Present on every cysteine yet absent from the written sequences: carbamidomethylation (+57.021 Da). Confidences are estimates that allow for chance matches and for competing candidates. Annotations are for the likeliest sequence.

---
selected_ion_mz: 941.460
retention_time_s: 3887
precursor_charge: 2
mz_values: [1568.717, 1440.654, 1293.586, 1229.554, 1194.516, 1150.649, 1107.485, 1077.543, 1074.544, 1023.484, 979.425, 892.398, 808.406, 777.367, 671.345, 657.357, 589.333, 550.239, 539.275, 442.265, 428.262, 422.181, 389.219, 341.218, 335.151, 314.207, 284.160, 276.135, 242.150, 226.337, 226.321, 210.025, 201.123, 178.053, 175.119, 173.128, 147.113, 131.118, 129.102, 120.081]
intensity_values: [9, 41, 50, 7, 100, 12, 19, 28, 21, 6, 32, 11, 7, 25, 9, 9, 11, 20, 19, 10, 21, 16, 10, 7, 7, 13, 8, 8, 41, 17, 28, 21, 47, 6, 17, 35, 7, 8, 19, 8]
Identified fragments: 175.119 [y1 +R], 335.151 [y2 +C], 422.181 [y3 +S], 550.239 [y4 +Q], 777.367 [y6 +NI], 892.398 [y7 +D], 979.425 [y8 +S], 1107.485 [y9 +Q], 1194.516 [y10 +S], 1293.586 [y11 +V], 1440.654 [y12 +F], 1568.717 [y13 +Q], 201.123 [b2 +TV], 314.207 [b3 +L], 442.265 [b4 +Q], 589.333 [b5 +F], 173.128 [a2], 242.150 [int. LQ], 276.135 [int. QF], 341.218 [int. VLQ], 389.219 [int. LQF], 120.081 [imm. F]
Best candidate: TVLQFVSQSDNIQSCR - secure, 99%
Modifications: only the fixed ones
Chemical formula: C78H128N24O28S
Theoretical neutral mass: 1880.9051 Da
Intensity explained: 68%
Bond coverage: 13 of 15
Source protein: RIKEN cDNA D430041D05 gene like (G2, A0A8I6GJS5)
Location: 1242-1257
Neutral mass: 1880.905 Da

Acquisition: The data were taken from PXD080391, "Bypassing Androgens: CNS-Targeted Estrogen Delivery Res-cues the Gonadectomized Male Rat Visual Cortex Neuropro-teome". Source species: Rattus norvegicus. The sample: strain: Brown Norway; material: visual cortex. The protease used was trypsin. Source instrument: Orbitrap Exploris 480.